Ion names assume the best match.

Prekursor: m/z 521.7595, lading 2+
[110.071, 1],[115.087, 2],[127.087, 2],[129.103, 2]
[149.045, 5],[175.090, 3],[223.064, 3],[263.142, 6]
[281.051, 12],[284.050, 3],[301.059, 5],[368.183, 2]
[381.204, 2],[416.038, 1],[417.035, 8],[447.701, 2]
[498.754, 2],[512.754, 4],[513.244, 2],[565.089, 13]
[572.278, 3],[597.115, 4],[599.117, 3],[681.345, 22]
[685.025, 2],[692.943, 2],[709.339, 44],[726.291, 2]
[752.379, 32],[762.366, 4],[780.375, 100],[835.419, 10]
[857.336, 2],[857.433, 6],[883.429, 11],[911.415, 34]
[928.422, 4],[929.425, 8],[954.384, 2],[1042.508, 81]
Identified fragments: 263.142 is y2; 857.433 is y7; 572.278 is b5; 709.339 is b6; 780.375 is b7; 911.415 is b8; 762.366 is b7-H2O; 447.701 is b8-NH3(2+); 681.345 is a6; 752.379 is a7; 512.754 is precursor-H2O(2+); 513.244 is precursor-NH3(2+); 1042.508 is precursor; 110.071 is Imm-H
Leading candidate: GQTREHAML
Confidence in the match: 99%
Alternative assignments: none
Modified residues: none; Chemical formula: C42H71N15O14S; Calculated monoisotopic mass: 1041.5026 Da; Intensity explained: 75%; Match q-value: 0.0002; Observed mass: 1041.504 Da

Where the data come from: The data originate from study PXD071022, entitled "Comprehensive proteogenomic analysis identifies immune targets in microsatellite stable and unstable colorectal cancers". organism=Homo sapiens. Experimental condition: material: primary tumor tissue (colon); clinical group: gastrointestinal stromal tumor; extract: HLA class I peptides (W6/32 immunoprecipitation). No protease step here; the peptides were measured undigested. The instrument was Orbitrap Ascend.